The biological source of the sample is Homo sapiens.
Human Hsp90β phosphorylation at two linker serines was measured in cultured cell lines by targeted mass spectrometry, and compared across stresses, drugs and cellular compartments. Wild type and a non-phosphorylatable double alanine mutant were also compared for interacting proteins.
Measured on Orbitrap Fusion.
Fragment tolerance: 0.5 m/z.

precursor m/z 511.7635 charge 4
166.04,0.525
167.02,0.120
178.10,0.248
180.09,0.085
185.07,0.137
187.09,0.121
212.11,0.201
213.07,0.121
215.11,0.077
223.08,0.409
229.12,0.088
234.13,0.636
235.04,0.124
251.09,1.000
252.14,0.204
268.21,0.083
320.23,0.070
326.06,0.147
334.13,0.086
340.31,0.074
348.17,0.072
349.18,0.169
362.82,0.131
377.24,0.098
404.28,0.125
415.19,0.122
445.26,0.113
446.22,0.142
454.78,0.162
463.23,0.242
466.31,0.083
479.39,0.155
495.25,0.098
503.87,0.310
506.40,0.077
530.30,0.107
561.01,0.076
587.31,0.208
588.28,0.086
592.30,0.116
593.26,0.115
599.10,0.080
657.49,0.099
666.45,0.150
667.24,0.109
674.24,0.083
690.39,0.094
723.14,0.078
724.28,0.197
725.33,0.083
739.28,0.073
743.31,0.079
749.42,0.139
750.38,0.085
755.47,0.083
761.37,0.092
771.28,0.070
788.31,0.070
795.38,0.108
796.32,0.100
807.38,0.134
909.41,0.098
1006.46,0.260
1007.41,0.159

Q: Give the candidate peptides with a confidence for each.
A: LHPDK[Label:13C(6)15N(2)]NPNNPNAHGDFLK[Label:13C(6)15N(2)]
Confidence: very strong

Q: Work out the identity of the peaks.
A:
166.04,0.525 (?)
167.02,0.120 (?)
178.10,0.248 (?)
180.09,0.085 (?)
185.07,0.137 (?)
187.09,0.121 (?)
212.11,0.201 (?)
213.07,0.121 (?)
215.11,0.077 (?)
223.08,0.409 (a2)
229.12,0.088 (?)
234.13,0.636 (?)
235.04,0.124 (?)
251.09,1.000 (b2)
252.14,0.204 (?)
268.21,0.083 (y2)
320.23,0.070 (a3)
326.06,0.147 (?)
334.13,0.086 (?)
340.31,0.074 (?)
348.17,0.072 (b3)
349.18,0.169 (?)
362.82,0.131 (y6^2)
377.24,0.098 (?)
404.28,0.125 (?)
415.19,0.122 (y3)
445.26,0.113 (?)
446.22,0.142 (?)
454.78,0.162 (?)
463.23,0.242 (b4)
466.31,0.083 (?)
479.39,0.155 (?)
495.25,0.098 (?)
503.87,0.310 (y9^2)
506.40,0.077 (?)
530.30,0.107 (y4)
561.01,0.076 (y10^2)
587.31,0.208 (y5)
588.28,0.086 (y5 M+1)
592.30,0.116 (?)
593.26,0.115 (?)
599.10,0.080 (?)
657.49,0.099 (?)
666.45,0.150 (y12^2)
667.24,0.109 (?)
674.24,0.083 (?)
690.39,0.094 (?)
723.14,0.078 (y13^2)
724.28,0.197 (y6)
725.33,0.083 (y6 M+1)
739.28,0.073 (?)
743.31,0.079 (?)
749.42,0.139 (?)
750.38,0.085 (?)
755.47,0.083 (?)
761.37,0.092 (?)
771.28,0.070 (?)
788.31,0.070 (?)
795.38,0.108 (y7)
796.32,0.100 (?)
807.38,0.134 (?)
909.41,0.098 (y8)
1006.46,0.260 (y9)
1007.41,0.159 (y9 M+1)

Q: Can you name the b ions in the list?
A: b2, b3 and b4.